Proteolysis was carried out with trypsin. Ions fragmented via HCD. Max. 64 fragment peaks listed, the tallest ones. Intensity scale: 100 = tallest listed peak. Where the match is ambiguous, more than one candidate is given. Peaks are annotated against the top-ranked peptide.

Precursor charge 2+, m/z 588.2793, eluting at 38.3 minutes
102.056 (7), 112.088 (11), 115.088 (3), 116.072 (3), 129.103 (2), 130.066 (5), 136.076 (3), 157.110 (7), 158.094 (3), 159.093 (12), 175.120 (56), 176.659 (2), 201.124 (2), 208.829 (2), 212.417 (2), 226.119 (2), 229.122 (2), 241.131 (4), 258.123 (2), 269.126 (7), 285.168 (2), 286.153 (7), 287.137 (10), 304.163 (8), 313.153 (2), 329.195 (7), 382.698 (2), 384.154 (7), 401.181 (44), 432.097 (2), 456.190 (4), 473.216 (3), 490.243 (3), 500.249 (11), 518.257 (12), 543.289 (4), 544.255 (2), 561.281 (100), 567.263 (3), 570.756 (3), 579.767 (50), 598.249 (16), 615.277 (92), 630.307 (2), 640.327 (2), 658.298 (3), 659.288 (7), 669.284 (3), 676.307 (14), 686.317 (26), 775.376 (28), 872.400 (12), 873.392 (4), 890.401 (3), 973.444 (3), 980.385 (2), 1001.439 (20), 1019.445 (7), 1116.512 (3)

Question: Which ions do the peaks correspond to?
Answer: 175.12 -> y_1 | 304.16 -> y_2 | 490.24 -> y_3 | 561.28 -> y_4 | 676.31 -> y_5 | 775.38 -> y_6 | 890.40 -> y_7 | 1019.45 -> y_8 | 286.15 -> b_2 | 401.18 -> b_3 | 500.25 -> b_4 | 615.28 -> b_5 | 686.32 -> b_6 | 872.40 -> b_7 | 1001.44 -> b_8 | 157.11 -> y_1-H2O | 158.09 -> y_1-NH3 | 287.14 -> y_2-NH3 | 473.22 -> y_3-NH3 | 544.26 -> y_4-NH3 | 658.30 -> y_5-H2O | 659.29 -> y_5-NH3 | 269.13 -> b_2-NH3 | 384.15 -> b_3-NH3 | 598.25 -> b_5-NH3 | 669.28 -> b_6-NH3 | 973.44 -> a_8 | 579.77 -> precursor-NH3^2 | 258.12 -> AW internal | 102.06 -> Imm-E | 112.09 -> Imm-R-NH3 | 159.09 -> Imm-W

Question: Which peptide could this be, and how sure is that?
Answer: REDVN(+0.98)AWER 0.99